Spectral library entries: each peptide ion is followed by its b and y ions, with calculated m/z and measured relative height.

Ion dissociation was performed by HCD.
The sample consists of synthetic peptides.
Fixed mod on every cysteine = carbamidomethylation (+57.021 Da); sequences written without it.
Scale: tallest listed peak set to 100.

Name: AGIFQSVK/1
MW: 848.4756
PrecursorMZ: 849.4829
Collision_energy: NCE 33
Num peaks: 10
147.113 35 y1
242.150 100 b3
246.181 13 y2
333.213 100 y3
389.218 71 b4
461.272 79 y4
517.277 26 b5
604.309 37 b6
608.340 90 y5
721.424 12 y6

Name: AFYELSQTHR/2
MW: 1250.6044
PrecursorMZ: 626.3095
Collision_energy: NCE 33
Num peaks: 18
175.119 27 y1
219.113 61 b2
312.178 15 y2
314.662 3 y5++
371.204 12 y6++
382.176 24 b3
413.226 21 y3
435.725 7 y7++
511.219 13 b4
517.257 35 y8++
541.284 22 y4
590.791 8 y9++
624.303 1 b5
628.316 100 y5
741.400 82 y6
870.443 63 y7
1033.506 59 y8
1180.575 1 y9

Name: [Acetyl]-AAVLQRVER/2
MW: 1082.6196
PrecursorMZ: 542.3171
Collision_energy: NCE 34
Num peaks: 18
175.119 100 y1
185.092 42 b2
280.169 2 y4++
284.160 68 b3
304.162 8 y2
344.198 4 y5++
397.245 10 b4
400.741 7 y6++
403.230 15 y3
450.275 8 y7++
485.793 12 y8++
525.303 2 b5
559.331 4 y4
681.404 10 b6
687.390 5 y5
780.473 6 b7
800.474 9 y6
909.515 55 b8

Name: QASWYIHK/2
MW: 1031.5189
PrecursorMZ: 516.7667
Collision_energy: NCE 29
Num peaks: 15
147.113 43 y1
200.103 25 b2
284.172 100 y2
287.135 6 b3
373.703 16 y5++
397.256 39 y3
417.219 30 y6++
443.714 18 b7++
452.737 5 y7++
560.319 97 y4
636.278 1 b5
746.398 31 y5
833.430 79 y6
886.421 10 b7
904.468 19 y7

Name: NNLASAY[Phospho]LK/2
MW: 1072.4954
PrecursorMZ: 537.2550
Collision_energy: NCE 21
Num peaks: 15
147.113 2 y1
229.093 57 b2
260.197 3 y2
342.177 53 b3
413.214 17 b4
423.212 2 y7++
480.234 5 y8++
500.246 2 b5
503.227 9 y3
574.264 13 y4
661.296 65 y5
732.333 100 y6
845.417 40 y7
927.397 1 b8
959.460 1 y8

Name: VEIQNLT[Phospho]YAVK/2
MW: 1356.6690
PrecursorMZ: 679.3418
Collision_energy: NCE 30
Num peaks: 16
147.113 41 y1
229.118 100 b2
246.181 10 y2
317.218 13 y3
342.202 13 b3
470.261 4 b4
480.282 14 y4
508.744 6 y8++
565.286 10 y9++
629.808 6 y10++
661.296 9 y5
774.380 5 y6
888.423 34 y7
1016.481 4 y8
1129.565 23 y9
1258.608 4 y10

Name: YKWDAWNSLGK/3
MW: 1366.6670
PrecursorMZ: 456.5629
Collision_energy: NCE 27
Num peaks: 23
147.113 12 y1
202.629 1 y4++
204.134 40 y2
259.650 2 y5++
292.166 14 b2
297.140 5 b4++
317.218 20 y3
332.658 7 b5++
352.690 4 y6++
404.250 49 y4
425.698 10 b6++
478.245 6 b3
482.719 3 b7++
518.293 100 y5
593.272 13 b4
602.809 11 y10++
664.309 33 b5
704.373 22 y6
775.410 4 y7
850.388 6 b6
890.437 3 y8
1051.463 1 b8
1076.516 2 y9

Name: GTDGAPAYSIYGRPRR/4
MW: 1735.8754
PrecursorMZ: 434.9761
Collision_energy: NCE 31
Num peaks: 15
159.076 19 b2
175.119 35 y1
274.103 2 b3
321.201 2 y5++
335.530 3 y8+++
389.884 4 y9+++
402.733 11 y6++
445.914 100 y11+++
459.275 10 y7++
469.593 2 y12+++
502.791 47 y8++
584.323 74 y9++
619.841 72 y10++
668.368 90 y11++
703.886 2 y12++

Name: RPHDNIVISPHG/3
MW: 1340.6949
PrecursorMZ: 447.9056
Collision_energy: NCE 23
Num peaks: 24
213.098 10 y2
253.627 8 b4++
254.161 16 b2
255.637 5 y5++
305.171 11 y6++
310.151 24 y3
310.649 48 b5++
361.713 2 y7++
367.191 100 b6++
391.220 4 b3
397.183 21 y4
416.725 39 b7++
473.267 4 b8++
506.247 4 b4
510.267 77 y5
516.783 3 b9++
544.778 14 y10++
565.309 2 b10++
609.336 47 y6
620.290 19 b5
722.420 3 y7
733.374 27 b6
832.442 5 b7
836.462 2 y8

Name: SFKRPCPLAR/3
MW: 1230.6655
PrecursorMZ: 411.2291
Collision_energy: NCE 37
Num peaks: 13
175.119 100 y1
228.650 4 y4++
235.108 6 b2
246.156 17 y2
357.192 4 y6++
359.240 14 y3
435.242 30 y7++
456.293 47 y4
499.290 88 y8++
519.304 4 b4
572.824 19 y9++
616.324 10 y5
713.376 70 y6